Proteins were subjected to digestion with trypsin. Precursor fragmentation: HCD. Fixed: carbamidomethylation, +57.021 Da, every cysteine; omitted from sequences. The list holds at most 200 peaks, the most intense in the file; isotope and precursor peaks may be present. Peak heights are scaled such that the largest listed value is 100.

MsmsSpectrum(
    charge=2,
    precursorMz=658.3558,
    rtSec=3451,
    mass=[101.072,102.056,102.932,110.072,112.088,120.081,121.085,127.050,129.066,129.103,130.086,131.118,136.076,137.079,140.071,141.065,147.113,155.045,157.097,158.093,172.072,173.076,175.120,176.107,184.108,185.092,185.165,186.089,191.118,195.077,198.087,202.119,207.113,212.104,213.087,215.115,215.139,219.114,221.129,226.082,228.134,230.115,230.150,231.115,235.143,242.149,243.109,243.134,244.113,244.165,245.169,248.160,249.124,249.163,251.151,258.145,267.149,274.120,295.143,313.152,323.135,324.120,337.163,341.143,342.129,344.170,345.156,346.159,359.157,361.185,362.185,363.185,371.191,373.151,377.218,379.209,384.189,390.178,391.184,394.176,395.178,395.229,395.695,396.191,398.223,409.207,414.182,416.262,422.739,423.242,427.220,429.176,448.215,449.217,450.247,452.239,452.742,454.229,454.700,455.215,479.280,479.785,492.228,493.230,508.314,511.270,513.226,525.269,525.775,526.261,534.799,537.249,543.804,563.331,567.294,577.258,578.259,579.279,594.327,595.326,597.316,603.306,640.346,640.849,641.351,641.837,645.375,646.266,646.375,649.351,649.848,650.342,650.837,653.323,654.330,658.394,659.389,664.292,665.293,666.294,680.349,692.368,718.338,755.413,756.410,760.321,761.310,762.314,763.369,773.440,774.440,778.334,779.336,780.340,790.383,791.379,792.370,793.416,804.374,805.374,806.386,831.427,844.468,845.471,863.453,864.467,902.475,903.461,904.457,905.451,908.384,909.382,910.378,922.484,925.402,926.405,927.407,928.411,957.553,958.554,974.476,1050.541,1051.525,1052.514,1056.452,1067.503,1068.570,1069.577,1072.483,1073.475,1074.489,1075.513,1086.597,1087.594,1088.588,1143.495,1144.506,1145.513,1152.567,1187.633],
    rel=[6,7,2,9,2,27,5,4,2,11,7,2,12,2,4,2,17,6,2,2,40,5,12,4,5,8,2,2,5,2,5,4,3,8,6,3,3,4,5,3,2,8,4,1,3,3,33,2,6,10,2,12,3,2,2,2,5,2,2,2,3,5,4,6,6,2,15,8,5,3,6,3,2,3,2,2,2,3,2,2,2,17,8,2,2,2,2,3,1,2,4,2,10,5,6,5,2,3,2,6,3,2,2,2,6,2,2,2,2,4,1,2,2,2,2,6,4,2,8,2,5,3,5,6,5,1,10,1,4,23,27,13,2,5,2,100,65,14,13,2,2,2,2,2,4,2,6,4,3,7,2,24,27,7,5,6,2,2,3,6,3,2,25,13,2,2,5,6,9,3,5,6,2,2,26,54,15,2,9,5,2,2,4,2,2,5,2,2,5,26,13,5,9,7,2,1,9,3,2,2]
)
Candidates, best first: {"QTEIAQHIFTK": "99%"}
Modified residues: none
Molecular formula: C59H94N16O18
Theoretical neutral mass: 1314.6932 Da
Explained intensity: 31%
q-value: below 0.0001
Neutral mass: 1314.697 Da
Fragment assignments:
m/z 147.113: y1
m/z 248.160: y2
m/z 395.229: y3
m/z 508.314: y4
m/z 645.375: y5
m/z 844.468: y7
m/z 422.739: y7²⁺
m/z 957.553: y8
m/z 479.280: y8²⁺
m/z 1086.597: y9
m/z 543.804: y9²⁺
m/z 1187.633: y10
m/z 594.327: y10²⁺
m/z 230.115: b2
m/z 359.157: b3
m/z 129.103: y1-H2O
m/z 130.086: y1-NH3
m/z 230.150: y2-H2O
m/z 377.218: y3-H2O
m/z 756.410: y6-NH3
m/z 534.799: y9-H2O²⁺
m/z 212.104: b2-H2O
m/z 213.087: b2-NH3
m/z 341.143: b3-H2O
m/z 342.129: b3-NH3
m/z 454.229: b4-H2O
m/z 455.215: b4-NH3
m/z 525.269: b5-H2O
m/z 653.323: b6-H2O
m/z 790.383: b7-H2O
m/z 395.695: b7-H2O²⁺
m/z 396.191: b7-NH3²⁺
m/z 904.457: b8-NH3
m/z 452.239: b8-H2O²⁺
m/z 1050.541: b9-H2O
m/z 1051.525: b9-NH3
m/z 525.775: b9-H2O²⁺
m/z 1152.567: b10-NH3
m/z 101.072: a1
m/z 202.119: a2
m/z 649.351: parent-H2O²⁺
m/z 649.848: parent-NH3²⁺
m/z 337.163: int. AQH
m/z 379.209: int. QHI
m/z 450.247: int. IAQH
m/z 102.056: imm. E
m/z 110.072: imm. H
m/z 120.081: imm. F
m/z 121.085: imm. F+i
m/z 231.115: b2+i
m/z 249.163: y2+i
m/z 452.742: b8-H2O²⁺+i
m/z 479.785: y8²⁺+i
m/z 646.375: y5+i
m/z 654.330: b6-H2O+i
m/z 845.471: y7+i
m/z 958.554: y8+i
m/z 1087.594: y9+i
m/z 1088.588: y9+2i